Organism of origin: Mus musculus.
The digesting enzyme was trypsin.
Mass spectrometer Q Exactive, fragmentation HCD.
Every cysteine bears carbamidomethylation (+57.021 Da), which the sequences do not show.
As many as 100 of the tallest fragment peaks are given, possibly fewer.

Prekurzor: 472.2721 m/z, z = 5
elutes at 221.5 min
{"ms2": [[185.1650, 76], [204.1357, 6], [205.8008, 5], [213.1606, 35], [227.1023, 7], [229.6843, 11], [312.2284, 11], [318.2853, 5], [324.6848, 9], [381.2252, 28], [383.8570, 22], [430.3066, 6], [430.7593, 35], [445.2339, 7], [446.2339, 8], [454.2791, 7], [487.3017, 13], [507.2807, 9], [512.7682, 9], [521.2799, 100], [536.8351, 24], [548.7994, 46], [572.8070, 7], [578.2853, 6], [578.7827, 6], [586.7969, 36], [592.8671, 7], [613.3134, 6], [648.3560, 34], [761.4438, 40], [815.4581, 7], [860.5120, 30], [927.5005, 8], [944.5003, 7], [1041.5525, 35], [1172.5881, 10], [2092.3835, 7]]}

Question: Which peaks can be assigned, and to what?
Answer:
y2 +GK: 204.1357
y4 +HL: 454.2791
y6 +GH: 648.3560
y6++: 324.6848
y7 +L: 761.4438
y7++: 381.2252
y8 +V: 860.5120
y8++: 430.7593
y9++ +I: 487.3017
y10++ +V: 536.8351
b2 +PE: 227.1023
b8: 927.5005
b9 +N: 1041.5525
b9++: 521.2799
b10 +M: 1172.5881
b10++: 586.7969
b9-NH3++: 512.7682
b10-NH3++: 578.2853
IV-CO internal: 185.1650
IV internal: 213.1606
VIV internal: 312.2284
LGHH internal: 445.2339
b10-NH3++ iso1: 578.7827

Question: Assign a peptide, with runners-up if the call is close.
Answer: PENFRLLGNMIVIVLGHHLGK [almost certain, 99%]

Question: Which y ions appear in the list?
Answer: y2, y4, y6, y7, y8, y9 and y10.

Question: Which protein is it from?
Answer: Hemoglobin subunit beta-1 (Hbb-b1, P02088), residues 101 to 121 (not unique: other genes encoding it, 3).

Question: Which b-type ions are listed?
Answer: b2, b8, b9 and b10.

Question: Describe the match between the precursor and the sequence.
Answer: The computed m/z is 472.2713; the error is therefore +1.7 ppm.